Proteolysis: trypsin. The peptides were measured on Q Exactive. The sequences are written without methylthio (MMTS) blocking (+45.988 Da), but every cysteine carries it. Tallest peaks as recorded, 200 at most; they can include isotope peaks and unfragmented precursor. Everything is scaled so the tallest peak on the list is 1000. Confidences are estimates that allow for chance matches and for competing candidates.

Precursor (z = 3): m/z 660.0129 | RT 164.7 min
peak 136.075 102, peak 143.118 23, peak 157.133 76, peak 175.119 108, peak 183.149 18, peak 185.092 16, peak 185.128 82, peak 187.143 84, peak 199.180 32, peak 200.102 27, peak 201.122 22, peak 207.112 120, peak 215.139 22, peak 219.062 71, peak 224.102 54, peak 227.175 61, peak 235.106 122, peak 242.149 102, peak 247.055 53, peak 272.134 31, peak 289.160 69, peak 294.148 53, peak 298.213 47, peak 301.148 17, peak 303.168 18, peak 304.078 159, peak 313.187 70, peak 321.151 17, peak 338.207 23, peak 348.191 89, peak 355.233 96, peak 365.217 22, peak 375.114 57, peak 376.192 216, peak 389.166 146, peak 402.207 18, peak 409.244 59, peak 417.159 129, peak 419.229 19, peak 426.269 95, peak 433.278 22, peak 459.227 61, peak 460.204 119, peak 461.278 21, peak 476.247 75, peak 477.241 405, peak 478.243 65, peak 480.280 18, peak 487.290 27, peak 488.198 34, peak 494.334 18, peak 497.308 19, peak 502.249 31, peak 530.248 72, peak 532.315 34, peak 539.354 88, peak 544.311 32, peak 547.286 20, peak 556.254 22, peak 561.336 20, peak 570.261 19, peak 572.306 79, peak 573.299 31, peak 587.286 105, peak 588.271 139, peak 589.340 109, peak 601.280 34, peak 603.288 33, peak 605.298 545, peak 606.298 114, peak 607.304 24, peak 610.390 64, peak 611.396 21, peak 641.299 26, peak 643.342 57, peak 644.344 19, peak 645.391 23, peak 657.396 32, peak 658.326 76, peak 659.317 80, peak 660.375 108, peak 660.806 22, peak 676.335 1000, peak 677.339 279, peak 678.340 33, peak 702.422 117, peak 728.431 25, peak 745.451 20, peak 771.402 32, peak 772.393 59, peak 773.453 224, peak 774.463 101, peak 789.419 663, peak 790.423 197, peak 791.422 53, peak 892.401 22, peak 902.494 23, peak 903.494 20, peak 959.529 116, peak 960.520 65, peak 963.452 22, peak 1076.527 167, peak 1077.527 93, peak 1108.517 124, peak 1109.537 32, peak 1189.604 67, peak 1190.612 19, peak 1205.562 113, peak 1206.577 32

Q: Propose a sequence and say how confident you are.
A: YALQLLAPCGILAQTSNR
Probability: 99%
Other contenders: none in contention

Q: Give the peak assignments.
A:
- 676.335: y6
- 789.419: y7
- 605.298: y5
- 477.241: y4
- 677.339: y6 isotope
- 773.453: b7
- 376.192: y3
- 790.423: y7 isotope
- 1076.527: b10
- 304.078: PCG internal
- 588.271: y5-NH3
- 417.159: PCGI internal
- 1108.517: y10
- 235.106: b2
- 207.112: a2
- 702.422: b6
- 959.529: y9
- 606.298: y5 isotope
- 1205.562: y11
- 589.340: b5
- 175.119: y1
- 587.286: y5-H2O
- 242.149: LQ internal
- 136.075: immonium Y
- 774.463: b7 isotope
- 355.233: LQL internal
- 426.269: ALQL internal
- 1077.527: b10 isotope
- 348.191: b3
- 185.128: AL internal
- 572.306: b5-NH3
- 157.133: AL-CO internal
- 658.326: y6-H2O
- 476.247: b4
- 530.248: PCGIL internal
- 219.062: PC-CO internal
- 313.187: ALQ internal
- 289.160: y2
- 1189.604: b11
- 478.243: y4 isotope
- 459.227: b4-NH3
- 227.175: LL internal
- 772.393: y7-NH3
- 375.114: APCG internal
- 791.422: y7 2nd isotope
- 247.055: PC internal
- 294.148: y5-H2O++
- 298.213: LLA internal
- 601.280: PCGILA internal
- 678.340: y6 2nd isotope
- 603.288: y11++
- 771.402: y7-H2O
- 199.180: LL-CO internal
- 272.134: y2-NH3
- 200.102: AQ internal
- 607.304: y5 2nd isotope
- 902.494: y8
- 903.494: y8 isotope
- 561.336: a5
- 1190.612: b11 isotope
- 301.148: AQT internal

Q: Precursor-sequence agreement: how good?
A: The computed m/z is 660.0131; the error is therefore -0.4 ppm.

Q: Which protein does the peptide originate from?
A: RuvB-like protein 1 (RVB1, Q03940), residues 414 to 431.

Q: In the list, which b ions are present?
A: b2, b3, b4, b5, b6, b7, b10 and b11.